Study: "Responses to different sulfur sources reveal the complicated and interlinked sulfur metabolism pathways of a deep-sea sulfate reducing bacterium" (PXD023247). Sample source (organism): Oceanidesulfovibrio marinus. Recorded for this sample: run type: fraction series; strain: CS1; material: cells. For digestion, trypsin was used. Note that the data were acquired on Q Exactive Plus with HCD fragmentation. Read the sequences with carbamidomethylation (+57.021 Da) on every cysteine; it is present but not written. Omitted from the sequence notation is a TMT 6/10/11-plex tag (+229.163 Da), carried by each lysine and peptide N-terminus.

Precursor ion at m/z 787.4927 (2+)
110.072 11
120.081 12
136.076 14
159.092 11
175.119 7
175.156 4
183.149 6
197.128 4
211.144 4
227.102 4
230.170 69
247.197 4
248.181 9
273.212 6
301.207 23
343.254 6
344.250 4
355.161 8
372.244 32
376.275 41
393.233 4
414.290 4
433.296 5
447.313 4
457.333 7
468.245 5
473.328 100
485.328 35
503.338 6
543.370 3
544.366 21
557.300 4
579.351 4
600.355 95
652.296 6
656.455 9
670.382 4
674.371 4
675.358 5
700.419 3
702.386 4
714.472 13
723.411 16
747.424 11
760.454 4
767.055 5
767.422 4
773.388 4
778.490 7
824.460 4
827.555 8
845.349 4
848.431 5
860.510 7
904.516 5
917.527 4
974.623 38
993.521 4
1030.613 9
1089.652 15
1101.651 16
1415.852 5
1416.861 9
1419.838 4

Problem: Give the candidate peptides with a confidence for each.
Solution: AAIN(deam)FLGLAPK (99%)

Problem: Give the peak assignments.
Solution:
- imm(F), 120.081
- intact tag, 230.170
- a1, 273.212
- b1, 301.207
- a2, 344.250
- b2, 372.244
- y1, 376.275
- a3, 457.333
- y2, 473.328
- b3, 485.328
- y3, 544.366
- b4, 600.355
- y5, 714.472
- b5, 747.424
- precursor-H2O++, 778.490
- y6, 827.555
- b6, 860.510
- b7, 917.527
- y7, 974.623
- b8, 1030.613
- y8, 1089.652
- b9, 1101.651

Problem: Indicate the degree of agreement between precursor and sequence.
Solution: The calculated value is m/z 787.4895, and the resulting error is +4.0 ppm.

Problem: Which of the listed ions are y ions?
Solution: y1, y2, y3, y5, y6, y7 and y8.

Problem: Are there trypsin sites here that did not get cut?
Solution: Missed cleavages: none.